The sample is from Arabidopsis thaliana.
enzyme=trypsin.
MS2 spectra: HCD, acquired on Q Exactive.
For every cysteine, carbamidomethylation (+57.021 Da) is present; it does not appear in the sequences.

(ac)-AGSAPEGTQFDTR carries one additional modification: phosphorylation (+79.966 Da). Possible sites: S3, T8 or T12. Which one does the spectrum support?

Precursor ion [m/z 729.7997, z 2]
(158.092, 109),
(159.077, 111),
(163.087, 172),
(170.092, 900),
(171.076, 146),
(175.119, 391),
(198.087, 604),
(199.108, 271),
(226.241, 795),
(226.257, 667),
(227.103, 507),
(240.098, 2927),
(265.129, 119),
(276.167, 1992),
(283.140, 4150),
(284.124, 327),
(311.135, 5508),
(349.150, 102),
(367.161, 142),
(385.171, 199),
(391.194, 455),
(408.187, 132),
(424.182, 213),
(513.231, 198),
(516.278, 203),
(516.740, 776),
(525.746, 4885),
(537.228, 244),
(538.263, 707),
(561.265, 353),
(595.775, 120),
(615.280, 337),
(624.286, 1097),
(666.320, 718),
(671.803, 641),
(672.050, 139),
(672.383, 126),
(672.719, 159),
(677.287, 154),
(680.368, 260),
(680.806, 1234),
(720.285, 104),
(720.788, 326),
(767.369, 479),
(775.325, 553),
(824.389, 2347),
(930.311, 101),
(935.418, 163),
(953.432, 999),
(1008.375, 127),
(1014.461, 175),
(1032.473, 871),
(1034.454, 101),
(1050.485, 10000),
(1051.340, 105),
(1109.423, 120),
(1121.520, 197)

The residue carrying it is S3: (ac)-AGS(ph)APEGTQFDTR. The assignment to S3 agrees with y9^2+ at 525.746, y7 at 824.389 and y9 at 1050.485, while the assignment to T8 does not. S3, not T12, is consistent with y9^2+ at 525.746, y7 at 824.389 and y9 at 1050.485.

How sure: 0.99
Annotated peaks: y1-NH3 (158.09); int(GT) (159.08); b2 (171.08); y1 (175.12); int(PE-CO) (199.11); int(PE) (227.10); b3-H3PO4 (240.10); y2 (276.17); int(PEG) (284.12); b4-H3PO4 (311.14); int(PEGT) (385.17); y3 (391.19); b5-H3PO4 (408.19); int(PEGTQ) (513.23); y9-H2O^2+ (516.74); y9^2+ (525.75); b6-H3PO4 (537.23); y4 (538.26); y10^2+ (561.27); y11-H3PO4^2+ (595.78); y12-H3PO4^2+ (624.29); y5 (666.32); precursor-H3PO4^2+ (680.81); precursor-H2O^2+ (720.79); y6 (767.37); y7 (824.39); y8-H2O (935.42); y8 (953.43); y9-H2O (1032.47); y9 (1050.49); y10 (1121.52)